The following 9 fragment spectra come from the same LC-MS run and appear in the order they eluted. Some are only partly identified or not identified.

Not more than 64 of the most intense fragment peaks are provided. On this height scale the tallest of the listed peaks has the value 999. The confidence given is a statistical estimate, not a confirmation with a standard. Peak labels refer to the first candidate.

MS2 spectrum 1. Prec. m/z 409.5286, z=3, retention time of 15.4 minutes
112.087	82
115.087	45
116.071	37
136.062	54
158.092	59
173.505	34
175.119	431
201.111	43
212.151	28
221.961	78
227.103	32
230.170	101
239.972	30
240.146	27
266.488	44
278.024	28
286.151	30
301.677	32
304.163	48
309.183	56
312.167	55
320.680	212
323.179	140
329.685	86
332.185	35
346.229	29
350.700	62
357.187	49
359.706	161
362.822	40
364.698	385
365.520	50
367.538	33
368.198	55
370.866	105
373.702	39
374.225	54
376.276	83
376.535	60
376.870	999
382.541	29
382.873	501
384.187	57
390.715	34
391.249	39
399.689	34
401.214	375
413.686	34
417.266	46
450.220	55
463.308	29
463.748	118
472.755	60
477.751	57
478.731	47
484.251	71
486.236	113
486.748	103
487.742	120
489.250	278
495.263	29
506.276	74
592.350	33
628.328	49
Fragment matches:
175.119  y1
304.163  y2
401.214  y3
201.111  y3 2+
374.225  b2
489.250  b3
323.179  b4 2+
413.686  b5 2+
158.092  y1-NH3
286.151  y2-H2O
384.187  y3-NH3
484.251  y4-H3PO4
320.680  y5-H3PO4 2+
628.328  b4-NH3
364.698  b5-H3PO4 2+
477.751  b7-H3PO4 2+
346.229  a2
376.870  parent-H3PO4 3+
227.103  internal PE
112.087  R-NH3 immonium
230.170  intact tag
Interpretation: (tmt)-GSDRT(ph)PER
How sure: probable

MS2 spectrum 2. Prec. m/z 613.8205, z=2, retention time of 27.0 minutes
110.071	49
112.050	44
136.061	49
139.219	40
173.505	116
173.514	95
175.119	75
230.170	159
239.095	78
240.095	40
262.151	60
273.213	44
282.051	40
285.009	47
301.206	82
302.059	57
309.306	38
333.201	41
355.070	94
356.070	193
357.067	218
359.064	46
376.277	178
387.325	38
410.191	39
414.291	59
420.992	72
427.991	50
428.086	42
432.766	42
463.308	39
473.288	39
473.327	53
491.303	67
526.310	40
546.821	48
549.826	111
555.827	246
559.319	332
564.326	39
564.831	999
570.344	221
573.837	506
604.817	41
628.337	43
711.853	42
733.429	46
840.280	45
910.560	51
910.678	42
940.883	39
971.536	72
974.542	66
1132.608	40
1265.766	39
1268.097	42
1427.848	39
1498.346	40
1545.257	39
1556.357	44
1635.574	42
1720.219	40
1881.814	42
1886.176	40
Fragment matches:
175.119  y1
262.151  y2
559.319  y5
301.206  b1
414.291  b2
628.337  y6-H3PO4
570.344  b4-H3PO4
273.213  a1
473.327  a3
564.831  parent-H3PO4 2+
604.817  parent-H2O 2+
230.170  intact tag
Interpretation: (tmt)-AISS(ph)PTVSR
How sure: probable

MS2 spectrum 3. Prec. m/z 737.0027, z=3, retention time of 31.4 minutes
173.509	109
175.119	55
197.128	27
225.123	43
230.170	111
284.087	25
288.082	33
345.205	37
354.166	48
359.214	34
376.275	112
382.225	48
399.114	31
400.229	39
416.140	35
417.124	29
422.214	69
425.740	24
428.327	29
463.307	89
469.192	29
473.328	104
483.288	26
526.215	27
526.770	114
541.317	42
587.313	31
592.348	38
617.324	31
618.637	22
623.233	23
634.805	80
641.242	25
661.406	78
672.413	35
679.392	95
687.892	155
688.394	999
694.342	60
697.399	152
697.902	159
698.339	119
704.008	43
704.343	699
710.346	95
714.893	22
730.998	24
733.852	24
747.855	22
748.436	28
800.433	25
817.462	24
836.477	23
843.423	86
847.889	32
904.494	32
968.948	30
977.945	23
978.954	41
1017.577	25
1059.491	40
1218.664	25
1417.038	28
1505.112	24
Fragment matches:
175.119  y1
617.324  y5
843.423  y7
422.214  y7 2+
1059.491  y9
483.288  b3-NH3
382.225  b6-H3PO4 2+
425.740  b7-H3PO4 2+
526.770  b9-H3PO4 2+
634.805  b11-H3PO4 2+
747.855  b13-H3PO4 2+
847.889  b15-H3PO4 2+
968.948  b17-H3PO4 2+
704.343  parent-H3PO4 3+
730.998  parent-H2O 3+
230.170  intact tag
Interpretation: (tmt)-GRGPPS(ph)SSDSEPEAELER
How sure: likely
Not ruled out: (tmt)-GRGPPSS(ph)SDSEPEAELER [unlikely]
The site of the modification is ambiguous.

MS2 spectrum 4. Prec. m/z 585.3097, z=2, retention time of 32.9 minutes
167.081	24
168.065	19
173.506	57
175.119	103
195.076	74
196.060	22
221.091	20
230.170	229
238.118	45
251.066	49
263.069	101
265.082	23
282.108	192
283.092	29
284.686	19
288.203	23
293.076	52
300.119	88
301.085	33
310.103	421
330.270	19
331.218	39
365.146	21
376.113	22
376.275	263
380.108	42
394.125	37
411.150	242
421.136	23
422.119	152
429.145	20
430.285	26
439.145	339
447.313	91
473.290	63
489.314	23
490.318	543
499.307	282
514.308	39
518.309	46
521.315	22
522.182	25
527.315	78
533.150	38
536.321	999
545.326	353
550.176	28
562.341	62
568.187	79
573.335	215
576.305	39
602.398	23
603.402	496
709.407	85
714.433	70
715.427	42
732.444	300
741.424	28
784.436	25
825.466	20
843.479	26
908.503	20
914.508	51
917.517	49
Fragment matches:
175.119  y1
288.203  y2
573.335  y5
331.218  b1
430.285  b2
741.424  y7-H3PO4
499.307  b3-H3PO4
784.436  b6-H3PO4
536.321  parent-H3PO4 2+
576.305  parent-H2O 2+
230.170  intact tag
Interpretation: (tmt)-TVS(ph)PSTIR
How sure: likely

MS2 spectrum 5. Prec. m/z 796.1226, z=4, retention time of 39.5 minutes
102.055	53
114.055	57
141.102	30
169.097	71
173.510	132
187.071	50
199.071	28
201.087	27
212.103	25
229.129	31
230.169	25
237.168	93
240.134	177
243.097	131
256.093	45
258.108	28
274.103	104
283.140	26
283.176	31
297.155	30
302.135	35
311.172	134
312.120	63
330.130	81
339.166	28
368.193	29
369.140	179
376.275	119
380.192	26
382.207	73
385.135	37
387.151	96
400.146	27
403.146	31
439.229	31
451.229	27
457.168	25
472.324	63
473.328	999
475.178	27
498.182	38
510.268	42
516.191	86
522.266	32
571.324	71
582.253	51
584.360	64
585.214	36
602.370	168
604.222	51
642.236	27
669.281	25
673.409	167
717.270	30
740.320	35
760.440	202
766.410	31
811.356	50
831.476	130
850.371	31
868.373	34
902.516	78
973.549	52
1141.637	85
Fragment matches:
376.275  y1
473.328  y2
237.168  y2 2+
602.370  y3
673.409  y4
760.440  y5
831.476  y6
902.516  y7
973.549  y8
1141.637  y10
571.324  y10 2+
114.055  b1
243.097  b2
330.130  b3
387.151  b4
516.191  b5
717.270  b8
584.360  y3-H2O
312.120  b3-H2O
369.140  b4-H2O
498.182  b5-H2O
585.214  b6-H2O
642.236  b7-H2O
302.135  a3
141.102  internal AP-CO
169.097  internal AP
187.071  internal GE
201.087  internal AE
212.103  internal GGP
240.134  internal APA
256.093  internal ESG-H2O
258.108  internal GAE
274.103  internal ESG
297.155  internal AGAP
311.172  internal APAA
339.166  internal PPGS
382.207  internal PAAAA
403.146  internal ESGE
582.253  internal PPGSQD
102.055  E immonium
230.169  intact tag
Interpretation: (ac)-AESGESGGPPGSQDSAAGAEGAGAPAAAASAEPK(tmt)
How sure: probable

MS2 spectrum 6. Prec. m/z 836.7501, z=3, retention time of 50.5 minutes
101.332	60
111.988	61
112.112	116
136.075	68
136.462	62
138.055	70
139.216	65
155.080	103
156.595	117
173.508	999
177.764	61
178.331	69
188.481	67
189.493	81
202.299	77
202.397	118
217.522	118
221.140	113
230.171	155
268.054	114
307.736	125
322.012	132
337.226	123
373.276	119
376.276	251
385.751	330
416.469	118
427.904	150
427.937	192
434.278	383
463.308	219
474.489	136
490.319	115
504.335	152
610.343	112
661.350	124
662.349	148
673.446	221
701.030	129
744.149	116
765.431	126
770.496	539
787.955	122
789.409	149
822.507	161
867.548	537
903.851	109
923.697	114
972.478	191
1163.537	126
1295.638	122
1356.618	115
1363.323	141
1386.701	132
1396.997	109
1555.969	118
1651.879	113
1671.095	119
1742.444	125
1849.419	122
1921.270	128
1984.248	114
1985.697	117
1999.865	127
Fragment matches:
376.276  y1
463.308  y2
673.446  y4
337.226  y4 2+
770.496  y5
385.751  y5 2+
867.548  y6
434.278  y6 2+
661.350  b4
789.409  b5
972.478  b7-H3PO4
230.171  intact tag
Interpretation: (tmt)-M(ox)GNLQNS(ph)PVNM(ox)NPPPLSK(tmt)
How sure: probable

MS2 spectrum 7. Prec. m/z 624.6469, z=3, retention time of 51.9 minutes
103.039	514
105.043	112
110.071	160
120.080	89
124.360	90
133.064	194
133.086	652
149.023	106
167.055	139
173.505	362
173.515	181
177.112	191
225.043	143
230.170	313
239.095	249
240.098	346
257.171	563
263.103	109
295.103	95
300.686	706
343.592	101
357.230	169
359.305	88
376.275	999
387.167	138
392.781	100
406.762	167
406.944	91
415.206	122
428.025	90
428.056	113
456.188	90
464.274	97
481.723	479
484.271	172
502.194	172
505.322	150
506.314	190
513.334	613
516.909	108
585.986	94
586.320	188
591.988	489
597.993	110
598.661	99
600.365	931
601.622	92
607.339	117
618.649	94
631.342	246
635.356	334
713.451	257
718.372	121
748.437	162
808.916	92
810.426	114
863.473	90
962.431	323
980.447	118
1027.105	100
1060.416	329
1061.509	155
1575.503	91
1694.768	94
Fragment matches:
376.275  y1
513.334  y2
257.171  y2 2+
600.365  y3
300.686  y3 2+
713.451  y4
357.230  y4 2+
406.762  y5 2+
464.274  y6 2+
1060.416  b7
484.271  b3-H3PO4
631.342  b4-H3PO4
718.372  b5-H3PO4
962.431  b7-H3PO4
1061.509  b8-H3PO4
591.988  parent-H3PO4 3+
618.649  parent-H2O 3+
110.071  H immonium
120.080  F immonium
230.170  intact tag
Interpretation: (tmt)-QGS(ph)FSEDVISHK(tmt)
How sure: probable
Not ruled out: (tmt)-QGSFS(ph)EDVISHK(tmt) [unlikely]
The site of the modification is ambiguous.

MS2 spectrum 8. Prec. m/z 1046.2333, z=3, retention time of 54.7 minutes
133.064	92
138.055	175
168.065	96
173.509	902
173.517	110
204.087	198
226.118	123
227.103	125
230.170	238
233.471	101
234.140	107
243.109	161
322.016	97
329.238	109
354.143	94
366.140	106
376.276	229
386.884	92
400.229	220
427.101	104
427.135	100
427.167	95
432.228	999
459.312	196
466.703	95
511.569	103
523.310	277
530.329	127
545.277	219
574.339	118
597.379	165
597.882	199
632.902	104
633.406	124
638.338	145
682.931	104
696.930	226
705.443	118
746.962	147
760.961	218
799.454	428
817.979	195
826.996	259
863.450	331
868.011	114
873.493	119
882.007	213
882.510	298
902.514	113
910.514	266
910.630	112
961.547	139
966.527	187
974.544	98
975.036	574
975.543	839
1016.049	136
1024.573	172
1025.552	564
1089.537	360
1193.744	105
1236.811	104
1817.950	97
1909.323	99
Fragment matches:
376.276  y1
523.310  y2
638.338  y3
863.450  y5
432.228  y5 2+
1089.537  y7
545.277  y7 2+
329.238  b1
1193.744  b9
597.379  b9 2+
632.902  b10 2+
696.930  b11 2+
760.961  b12 2+
817.979  b13 2+
882.007  b14 2+
910.514  b15 2+
975.036  b16 2+
1024.573  b17 2+
459.312  y2-CH4SO
574.339  y3-CH4SO
799.454  y5-CH4SO
400.229  y5-CH4SO 2+
873.493  b14-NH3 2+
966.527  b16-NH3 2+
1016.049  b17-NH3 2+
226.118  internal PQ
227.103  internal PE
243.109  internal QN
230.170  intact tag
597.882  b9 2+ isotope
633.406  b10 2+ isotope
882.510  b14 2+ isotope
975.543  b16 2+ isotope
Interpretation: (tmt)-VLRPQVTAVAQQNQGEVPEPQDM(ox)K(tmt)
How sure: confident

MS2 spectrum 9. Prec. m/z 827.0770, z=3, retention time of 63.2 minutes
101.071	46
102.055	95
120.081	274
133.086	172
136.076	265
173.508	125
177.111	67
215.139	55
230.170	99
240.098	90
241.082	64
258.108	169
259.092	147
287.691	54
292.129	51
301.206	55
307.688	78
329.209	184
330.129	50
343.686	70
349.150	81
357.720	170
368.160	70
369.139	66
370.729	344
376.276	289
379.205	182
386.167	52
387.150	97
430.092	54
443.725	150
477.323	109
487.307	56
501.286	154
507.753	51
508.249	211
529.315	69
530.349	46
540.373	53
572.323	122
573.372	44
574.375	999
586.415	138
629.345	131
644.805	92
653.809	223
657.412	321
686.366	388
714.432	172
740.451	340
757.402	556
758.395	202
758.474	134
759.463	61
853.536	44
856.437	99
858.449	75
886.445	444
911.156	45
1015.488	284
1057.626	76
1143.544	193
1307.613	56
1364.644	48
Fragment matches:
376.276  y1
477.323  y2
574.375  y3
287.691  y3 2+
856.437  y5
301.206  b1
501.286  b3
572.323  b4
629.345  b5
686.366  b6
757.402  b7
886.445  b8
1015.488  b9
1143.544  b10
657.412  y4-H3PO4
329.209  y4-H3PO4 2+
858.449  a8
215.139  internal LT
240.098  internal EQ-H2O
241.082  internal EE-H2O
258.108  internal EQ
259.092  internal EE
292.129  internal QY
330.129  internal AEE
349.150  internal QYG
368.160  internal YGF
369.139  internal EEQ-H2O
387.150  internal EEQ
101.071  Q immonium
102.055  E immonium
120.081  F immonium
136.076  Y immonium
230.170  intact tag
Interpretation: (tmt)-AAEAGGAEEQYGFLTT(ph)PTK(tmt)
How sure: confident

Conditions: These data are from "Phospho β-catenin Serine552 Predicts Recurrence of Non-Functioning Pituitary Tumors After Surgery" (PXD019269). The sample was taken from Homo sapiens. Phosphoproteomic comparison of non-functioning pituitary neuroendocrine tumours grouped as non-invasive/non-recurrent, invasive and recurrent, aiming to find phosphorylation markers of recurrence after surgery. Tumour lysates were pooled per subgroup, TMT 4-plex labelled, combined, fractionated into 12 fractions and each fraction run in duplicate. Recorded for this sample: material: pituitary tumour tissue; clinical group: non-functioning pituitary tumour; extract: TiO2 phosphopeptide enrichment; tmt channels: non-invasive/non-recurrent (126), invasive (127, 129), recurrent (130); fraction: bRPLC fraction 10. Enzyme used for proteolysis: trypsin. Run on LTQ Orbitrap, fragmented with HCD.